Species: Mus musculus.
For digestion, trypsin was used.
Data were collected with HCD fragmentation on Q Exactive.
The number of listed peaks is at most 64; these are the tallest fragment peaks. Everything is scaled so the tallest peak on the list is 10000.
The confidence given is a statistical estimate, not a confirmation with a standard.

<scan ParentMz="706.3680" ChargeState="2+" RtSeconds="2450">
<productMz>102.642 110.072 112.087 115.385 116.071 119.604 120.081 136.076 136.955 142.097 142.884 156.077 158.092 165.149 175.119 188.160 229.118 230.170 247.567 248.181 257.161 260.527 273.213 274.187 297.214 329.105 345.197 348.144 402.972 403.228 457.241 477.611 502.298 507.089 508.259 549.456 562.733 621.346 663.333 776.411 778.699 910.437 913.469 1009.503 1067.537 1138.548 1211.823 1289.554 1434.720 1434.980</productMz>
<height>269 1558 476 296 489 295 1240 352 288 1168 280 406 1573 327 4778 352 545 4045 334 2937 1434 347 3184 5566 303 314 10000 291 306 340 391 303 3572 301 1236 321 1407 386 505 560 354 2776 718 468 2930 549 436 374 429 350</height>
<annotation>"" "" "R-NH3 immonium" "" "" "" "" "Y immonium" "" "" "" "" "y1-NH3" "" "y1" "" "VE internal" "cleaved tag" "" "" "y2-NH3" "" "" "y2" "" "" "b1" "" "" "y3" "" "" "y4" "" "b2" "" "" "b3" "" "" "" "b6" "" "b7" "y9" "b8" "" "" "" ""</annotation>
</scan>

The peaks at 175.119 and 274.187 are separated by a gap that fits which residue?
The step is 99.068; valine (V) has residue mass 99.068 and matches it.

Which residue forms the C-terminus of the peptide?
Residue: arginine (R).

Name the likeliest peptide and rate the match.
[+229.1629]-N[+0.9840]YLSSDVEVR (almost certain)

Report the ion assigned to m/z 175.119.
m/z 175.119 is identified as y1, representing the last residue (R), charge 1+.

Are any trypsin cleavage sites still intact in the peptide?
It has none.

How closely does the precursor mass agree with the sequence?
Using the theoretical m/z of 706.3670, one obtains an error of +1.5 ppm.

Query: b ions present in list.
b1, b2, b3, b6, b7 and b8.